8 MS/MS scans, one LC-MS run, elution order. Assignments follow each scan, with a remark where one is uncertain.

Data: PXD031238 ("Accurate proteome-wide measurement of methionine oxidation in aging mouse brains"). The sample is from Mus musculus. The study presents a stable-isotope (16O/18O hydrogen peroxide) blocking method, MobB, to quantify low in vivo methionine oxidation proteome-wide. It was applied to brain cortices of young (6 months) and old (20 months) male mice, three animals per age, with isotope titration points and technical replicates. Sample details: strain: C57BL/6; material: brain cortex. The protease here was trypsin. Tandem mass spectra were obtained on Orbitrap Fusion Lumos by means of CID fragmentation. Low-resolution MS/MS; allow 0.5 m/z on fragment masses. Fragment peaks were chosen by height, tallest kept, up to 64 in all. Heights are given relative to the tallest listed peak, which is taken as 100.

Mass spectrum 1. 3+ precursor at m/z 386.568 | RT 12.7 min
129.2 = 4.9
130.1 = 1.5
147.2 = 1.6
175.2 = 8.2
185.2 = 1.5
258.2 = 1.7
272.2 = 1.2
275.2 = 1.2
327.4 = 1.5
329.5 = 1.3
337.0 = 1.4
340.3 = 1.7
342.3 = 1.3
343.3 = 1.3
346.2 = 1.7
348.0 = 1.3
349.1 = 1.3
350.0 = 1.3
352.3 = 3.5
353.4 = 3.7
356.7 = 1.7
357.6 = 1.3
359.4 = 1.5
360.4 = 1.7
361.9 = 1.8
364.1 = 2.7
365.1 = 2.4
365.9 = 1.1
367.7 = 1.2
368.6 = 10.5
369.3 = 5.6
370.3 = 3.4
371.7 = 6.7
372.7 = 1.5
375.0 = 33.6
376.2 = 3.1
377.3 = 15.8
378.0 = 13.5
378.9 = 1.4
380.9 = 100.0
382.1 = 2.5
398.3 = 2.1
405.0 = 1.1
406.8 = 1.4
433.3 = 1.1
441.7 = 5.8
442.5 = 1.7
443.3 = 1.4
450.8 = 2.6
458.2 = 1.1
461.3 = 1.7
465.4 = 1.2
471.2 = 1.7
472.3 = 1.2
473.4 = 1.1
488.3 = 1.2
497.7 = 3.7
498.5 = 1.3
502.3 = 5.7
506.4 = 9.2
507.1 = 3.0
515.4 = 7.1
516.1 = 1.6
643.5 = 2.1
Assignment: no confident match

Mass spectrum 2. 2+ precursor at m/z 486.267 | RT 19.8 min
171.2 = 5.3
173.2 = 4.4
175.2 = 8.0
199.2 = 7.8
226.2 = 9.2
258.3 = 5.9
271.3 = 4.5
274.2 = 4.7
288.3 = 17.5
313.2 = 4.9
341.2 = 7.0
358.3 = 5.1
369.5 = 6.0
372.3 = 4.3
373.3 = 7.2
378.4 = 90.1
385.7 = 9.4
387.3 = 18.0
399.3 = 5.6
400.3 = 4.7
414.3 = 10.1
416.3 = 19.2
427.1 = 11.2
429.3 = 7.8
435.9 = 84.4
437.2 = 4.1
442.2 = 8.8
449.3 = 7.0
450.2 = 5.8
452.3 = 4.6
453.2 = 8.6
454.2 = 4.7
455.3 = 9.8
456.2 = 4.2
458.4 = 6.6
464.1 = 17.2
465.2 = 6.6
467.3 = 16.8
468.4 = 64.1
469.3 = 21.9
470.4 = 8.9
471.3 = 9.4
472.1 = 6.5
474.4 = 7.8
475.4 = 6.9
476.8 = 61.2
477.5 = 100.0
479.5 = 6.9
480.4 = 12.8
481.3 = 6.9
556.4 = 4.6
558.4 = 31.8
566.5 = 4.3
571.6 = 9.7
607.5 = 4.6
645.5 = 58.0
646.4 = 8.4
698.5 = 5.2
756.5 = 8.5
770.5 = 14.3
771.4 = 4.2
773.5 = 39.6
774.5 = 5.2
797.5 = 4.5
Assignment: TPQSAAQLR [99%]
Identified fragments: precursor-H2O++ at 477.5, y7-H2O++ at 378.4, y8++ at 435.9, y6 at 645.5, y7 at 773.5, y5 at 558.4, y3 at 416.3, y7++ at 387.3, y2 at 288.3, b5-H2O at 467.3, b4 at 414.3, y7-NH3 at 756.5, y6 isotope at 646.4, y1 at 175.2, b2 at 199.2, y3-NH3 at 399.3, a2 at 171.2, y7 isotope at 774.5, b6 at 556.4, b8 at 797.5, y2-NH3 at 271.3

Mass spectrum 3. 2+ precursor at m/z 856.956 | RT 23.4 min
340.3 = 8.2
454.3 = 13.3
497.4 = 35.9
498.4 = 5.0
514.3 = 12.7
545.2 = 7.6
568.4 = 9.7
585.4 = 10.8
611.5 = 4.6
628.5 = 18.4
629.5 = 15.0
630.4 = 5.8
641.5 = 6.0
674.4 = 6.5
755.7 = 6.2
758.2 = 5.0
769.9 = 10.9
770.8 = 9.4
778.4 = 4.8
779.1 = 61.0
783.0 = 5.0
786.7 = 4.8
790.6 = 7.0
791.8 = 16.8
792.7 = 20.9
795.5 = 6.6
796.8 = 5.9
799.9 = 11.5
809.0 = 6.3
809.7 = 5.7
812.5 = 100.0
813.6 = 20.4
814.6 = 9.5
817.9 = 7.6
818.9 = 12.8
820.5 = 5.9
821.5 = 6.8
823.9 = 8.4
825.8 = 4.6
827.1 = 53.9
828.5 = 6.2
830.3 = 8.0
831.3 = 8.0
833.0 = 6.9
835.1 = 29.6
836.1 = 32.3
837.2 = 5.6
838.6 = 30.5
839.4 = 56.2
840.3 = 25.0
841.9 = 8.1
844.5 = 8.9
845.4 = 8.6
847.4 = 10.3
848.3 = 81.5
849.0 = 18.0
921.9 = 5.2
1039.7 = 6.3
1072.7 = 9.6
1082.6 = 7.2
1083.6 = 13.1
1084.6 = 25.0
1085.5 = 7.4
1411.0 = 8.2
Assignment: RLSQRPTAEELEQR [99%]
Identified fragments: precursor-H2O++ at 848.3, y13++ at 779.1, b7 at 839.4, b7 isotope at 840.3, b13++ or y13-H2O++ at 769.9, y9 at 1072.7, b3-NH3 at 340.3, b12 at 1411.0, y4 at 545.2, b7-H2O at 821.5, y5 at 674.4, b9 at 1039.7, b5 at 641.5

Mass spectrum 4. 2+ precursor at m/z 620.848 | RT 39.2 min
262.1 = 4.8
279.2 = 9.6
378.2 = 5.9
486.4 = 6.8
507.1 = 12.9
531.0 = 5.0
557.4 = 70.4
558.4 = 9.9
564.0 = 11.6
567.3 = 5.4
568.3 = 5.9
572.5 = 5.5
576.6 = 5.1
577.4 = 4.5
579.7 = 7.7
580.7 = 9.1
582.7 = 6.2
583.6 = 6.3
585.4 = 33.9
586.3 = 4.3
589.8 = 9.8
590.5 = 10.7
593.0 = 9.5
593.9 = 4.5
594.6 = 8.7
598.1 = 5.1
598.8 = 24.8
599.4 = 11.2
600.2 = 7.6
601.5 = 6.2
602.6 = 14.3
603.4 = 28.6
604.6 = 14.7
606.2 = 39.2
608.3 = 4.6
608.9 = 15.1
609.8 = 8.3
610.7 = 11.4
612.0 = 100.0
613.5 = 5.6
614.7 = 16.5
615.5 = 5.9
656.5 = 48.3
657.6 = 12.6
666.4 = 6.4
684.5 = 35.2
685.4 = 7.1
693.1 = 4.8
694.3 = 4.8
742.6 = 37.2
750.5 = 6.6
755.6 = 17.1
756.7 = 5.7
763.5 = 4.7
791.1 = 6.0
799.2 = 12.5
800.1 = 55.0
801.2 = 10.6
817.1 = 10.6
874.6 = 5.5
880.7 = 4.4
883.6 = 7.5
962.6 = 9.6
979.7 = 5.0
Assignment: LDEQVVPVVSR [99%]
Identified fragments: precursor-H2O++ at 612.0, y5 at 557.4, y6 at 656.5, b6 at 684.5, b5 at 585.4, y7 at 755.6, y9++ at 507.1, y6 isotope at 657.6, y5 isotope at 558.4, b9-NH3 at 962.6, y8 at 883.6, b6 isotope at 685.4, b4 at 486.4, b6-H2O at 666.4, b5-NH3 at 568.3, y7 isotope at 756.7, b9 at 979.7, y2 at 262.1, b7-H2O at 763.5, b8 at 880.7, b5 isotope at 586.3

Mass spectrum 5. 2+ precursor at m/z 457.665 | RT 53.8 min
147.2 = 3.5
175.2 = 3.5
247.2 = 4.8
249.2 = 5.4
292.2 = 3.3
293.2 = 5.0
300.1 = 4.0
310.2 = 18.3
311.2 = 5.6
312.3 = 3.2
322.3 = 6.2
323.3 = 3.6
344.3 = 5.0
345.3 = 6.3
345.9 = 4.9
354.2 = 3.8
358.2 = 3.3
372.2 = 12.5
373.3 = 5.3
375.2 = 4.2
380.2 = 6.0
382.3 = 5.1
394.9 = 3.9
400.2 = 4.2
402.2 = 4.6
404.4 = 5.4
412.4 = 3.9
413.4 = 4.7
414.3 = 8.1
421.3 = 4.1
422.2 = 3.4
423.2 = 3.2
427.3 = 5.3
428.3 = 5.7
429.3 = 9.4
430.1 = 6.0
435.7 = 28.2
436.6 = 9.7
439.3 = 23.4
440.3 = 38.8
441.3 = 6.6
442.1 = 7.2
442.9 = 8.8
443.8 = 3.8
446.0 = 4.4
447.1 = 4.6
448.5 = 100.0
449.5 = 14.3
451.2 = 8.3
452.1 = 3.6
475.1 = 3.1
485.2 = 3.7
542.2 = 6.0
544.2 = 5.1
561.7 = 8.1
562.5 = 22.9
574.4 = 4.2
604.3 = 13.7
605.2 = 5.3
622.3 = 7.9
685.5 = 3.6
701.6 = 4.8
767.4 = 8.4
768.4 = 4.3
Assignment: no reliable match

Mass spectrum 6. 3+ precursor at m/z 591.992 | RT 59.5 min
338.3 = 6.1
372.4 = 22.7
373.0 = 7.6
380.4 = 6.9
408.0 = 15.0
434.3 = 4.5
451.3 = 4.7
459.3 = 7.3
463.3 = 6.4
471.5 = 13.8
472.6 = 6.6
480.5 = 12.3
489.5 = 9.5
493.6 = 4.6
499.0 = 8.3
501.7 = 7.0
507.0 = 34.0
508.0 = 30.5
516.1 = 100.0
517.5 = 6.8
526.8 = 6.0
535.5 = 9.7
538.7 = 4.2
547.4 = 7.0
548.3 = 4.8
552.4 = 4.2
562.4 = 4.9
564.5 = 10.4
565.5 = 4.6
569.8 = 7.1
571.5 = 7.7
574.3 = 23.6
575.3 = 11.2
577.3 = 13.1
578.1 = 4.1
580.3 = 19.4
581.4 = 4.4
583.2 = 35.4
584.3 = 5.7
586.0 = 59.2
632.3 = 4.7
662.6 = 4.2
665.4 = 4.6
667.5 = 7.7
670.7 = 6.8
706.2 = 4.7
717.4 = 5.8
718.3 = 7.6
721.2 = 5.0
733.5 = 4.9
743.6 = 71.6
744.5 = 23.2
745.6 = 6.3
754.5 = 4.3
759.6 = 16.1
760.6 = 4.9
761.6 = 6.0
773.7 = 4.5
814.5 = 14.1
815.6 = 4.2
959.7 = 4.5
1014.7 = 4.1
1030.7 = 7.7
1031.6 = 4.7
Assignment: EGWLQFRPLVTDKGK [35%]
Identified fragments: precursor-H2O+++ at 586.0, b9++ at 564.5, b8-H2O++ or y9-NH3++ at 499.0, b3 at 373.0, b7++ at 459.3, b8 at 1014.7

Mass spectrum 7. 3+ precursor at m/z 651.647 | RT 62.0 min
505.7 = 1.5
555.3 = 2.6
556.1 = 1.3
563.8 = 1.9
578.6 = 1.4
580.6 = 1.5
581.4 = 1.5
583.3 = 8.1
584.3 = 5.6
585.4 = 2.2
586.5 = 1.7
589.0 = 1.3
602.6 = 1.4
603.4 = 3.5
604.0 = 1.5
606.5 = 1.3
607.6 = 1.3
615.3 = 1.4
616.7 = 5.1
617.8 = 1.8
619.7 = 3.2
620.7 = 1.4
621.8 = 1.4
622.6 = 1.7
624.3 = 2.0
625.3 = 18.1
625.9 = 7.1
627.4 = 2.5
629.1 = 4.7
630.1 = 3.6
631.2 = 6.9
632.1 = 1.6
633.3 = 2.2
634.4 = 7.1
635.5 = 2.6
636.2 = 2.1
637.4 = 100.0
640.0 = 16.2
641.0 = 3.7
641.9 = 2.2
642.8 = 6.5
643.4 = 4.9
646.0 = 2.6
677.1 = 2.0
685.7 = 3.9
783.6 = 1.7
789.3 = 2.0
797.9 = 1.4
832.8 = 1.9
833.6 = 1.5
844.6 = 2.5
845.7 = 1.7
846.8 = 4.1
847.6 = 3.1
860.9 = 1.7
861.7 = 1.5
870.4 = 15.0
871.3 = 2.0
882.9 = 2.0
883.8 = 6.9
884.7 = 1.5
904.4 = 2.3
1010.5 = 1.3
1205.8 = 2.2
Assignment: unknown

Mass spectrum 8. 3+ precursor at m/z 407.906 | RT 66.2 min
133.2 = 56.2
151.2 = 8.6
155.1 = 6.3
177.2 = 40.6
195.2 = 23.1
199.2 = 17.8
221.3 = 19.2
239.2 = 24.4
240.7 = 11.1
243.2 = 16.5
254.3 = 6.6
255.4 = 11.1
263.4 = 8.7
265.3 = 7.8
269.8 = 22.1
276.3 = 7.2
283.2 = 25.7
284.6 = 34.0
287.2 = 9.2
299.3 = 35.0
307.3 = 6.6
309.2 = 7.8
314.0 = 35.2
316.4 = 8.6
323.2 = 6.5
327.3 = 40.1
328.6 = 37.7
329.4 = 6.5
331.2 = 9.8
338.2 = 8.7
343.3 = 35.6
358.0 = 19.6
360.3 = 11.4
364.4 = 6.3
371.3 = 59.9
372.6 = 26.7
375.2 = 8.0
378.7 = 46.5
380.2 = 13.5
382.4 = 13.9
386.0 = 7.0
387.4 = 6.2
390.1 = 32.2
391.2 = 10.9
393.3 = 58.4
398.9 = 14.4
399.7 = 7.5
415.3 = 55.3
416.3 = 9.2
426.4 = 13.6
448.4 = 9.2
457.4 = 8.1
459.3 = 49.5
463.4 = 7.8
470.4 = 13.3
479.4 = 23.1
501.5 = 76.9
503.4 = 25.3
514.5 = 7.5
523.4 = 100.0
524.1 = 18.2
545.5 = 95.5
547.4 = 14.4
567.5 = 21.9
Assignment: unknown